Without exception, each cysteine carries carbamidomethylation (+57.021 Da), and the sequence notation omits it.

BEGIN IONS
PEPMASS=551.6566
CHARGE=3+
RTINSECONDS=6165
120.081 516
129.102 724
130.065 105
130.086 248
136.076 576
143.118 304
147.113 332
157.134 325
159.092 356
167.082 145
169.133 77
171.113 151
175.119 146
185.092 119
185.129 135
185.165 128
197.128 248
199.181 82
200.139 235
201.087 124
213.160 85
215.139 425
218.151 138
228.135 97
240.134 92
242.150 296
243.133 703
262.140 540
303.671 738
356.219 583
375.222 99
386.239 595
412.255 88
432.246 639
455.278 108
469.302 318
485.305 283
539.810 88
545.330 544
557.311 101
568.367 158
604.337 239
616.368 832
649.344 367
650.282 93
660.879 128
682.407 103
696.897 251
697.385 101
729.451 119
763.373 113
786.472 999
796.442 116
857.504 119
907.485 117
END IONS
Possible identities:
- IELLVNNAGLALGLDK [0.99]
Modifications: none
Molecular formula: C74H129N19O23
Calculated mass: 1651.9509 Da
Precursor error: -1.8 ppm
Cleavages seen: 14 of 15
Protein: SDR family oxidoreductase (IGS65_003040, A0AAX1K411)
Species: Streptococcus mutans
Order taken from the database: I1-E2
Fragment ions:
786.47  y(8)
616.37  y(6)
129.10  y(1)-18
243.13  b(2)
432.25  y(4)
356.22  b(3)
545.33  y(5)
262.14  y(2)
215.14  a(2)
147.11  y(1)
157.13  internal LA-28
469.30  b(4)
143.12  internal GL-28
242.15  internal AGL
130.09  y(1)-17
568.37  b(5)
171.11  internal GL
185.13  internal LA
185.17  internal LV-28
857.50  y(9)
729.45  y(7)
907.49  b(9)-17
682.41  b(6)
375.22  y(3)
213.16  internal LV

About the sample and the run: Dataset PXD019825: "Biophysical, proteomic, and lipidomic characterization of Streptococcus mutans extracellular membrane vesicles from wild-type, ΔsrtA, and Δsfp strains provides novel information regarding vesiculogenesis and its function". Organism of origin: Streptococcus mutans serotype C. Enzymatic digestion was performed using trypsin. Acquired on Q Exactive HF.